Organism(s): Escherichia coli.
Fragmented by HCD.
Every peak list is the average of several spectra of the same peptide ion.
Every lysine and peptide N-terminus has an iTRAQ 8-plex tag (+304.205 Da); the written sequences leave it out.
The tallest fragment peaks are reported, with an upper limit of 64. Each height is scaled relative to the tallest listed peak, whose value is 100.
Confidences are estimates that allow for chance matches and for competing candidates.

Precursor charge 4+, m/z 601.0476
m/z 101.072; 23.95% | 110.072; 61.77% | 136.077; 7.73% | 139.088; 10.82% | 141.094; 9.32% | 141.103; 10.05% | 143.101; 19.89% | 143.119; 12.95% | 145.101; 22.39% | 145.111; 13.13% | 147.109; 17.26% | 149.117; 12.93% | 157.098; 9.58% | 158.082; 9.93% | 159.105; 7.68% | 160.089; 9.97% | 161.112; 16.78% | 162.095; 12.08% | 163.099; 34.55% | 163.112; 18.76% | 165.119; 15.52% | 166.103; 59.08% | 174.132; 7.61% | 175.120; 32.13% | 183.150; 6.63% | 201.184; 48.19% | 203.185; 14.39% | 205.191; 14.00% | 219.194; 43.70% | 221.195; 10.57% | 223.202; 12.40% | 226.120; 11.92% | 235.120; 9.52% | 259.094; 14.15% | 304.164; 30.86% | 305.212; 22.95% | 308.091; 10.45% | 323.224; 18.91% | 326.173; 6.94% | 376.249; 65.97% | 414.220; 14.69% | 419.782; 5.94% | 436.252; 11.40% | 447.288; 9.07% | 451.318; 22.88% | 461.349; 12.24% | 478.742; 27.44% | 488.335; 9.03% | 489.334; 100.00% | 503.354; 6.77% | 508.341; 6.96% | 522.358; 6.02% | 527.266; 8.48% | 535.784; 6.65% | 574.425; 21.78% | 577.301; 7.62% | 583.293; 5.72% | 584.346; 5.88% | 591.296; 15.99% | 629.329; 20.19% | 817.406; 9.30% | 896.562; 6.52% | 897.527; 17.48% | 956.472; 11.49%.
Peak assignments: 175.120 y1 +R; 304.164 y2 +E; 629.329 y5 +PLD; 817.406 y7 +ST; 376.249 b1 +A; 447.288 b2 +A; 584.346 b3 +H; 414.220 b5++ +QD; 956.472 b6 +E; 478.742 b6++; 527.266 b7++ +P; 591.296 b8++ +Q; 326.173 int PLD; 101.072 Imm-Q; 110.072 Imm-H; 305.212 cleaved tag
Possible peptides:
1. AAHQDEPQFGAQSTPLDER [firm, 99%]
Modified residues: only the fixed ones; Molecular formula: C95[13C]7H157N30[15N]O36; Theoretical neutral mass: 2400.1613 Da; Cleavages seen: 11 of 18; Protein: Inner membrane protein YebE (yebE, P33218); Residues the ladder does not order: Q4-D5, F9-Q12, S13-T14, P15-D17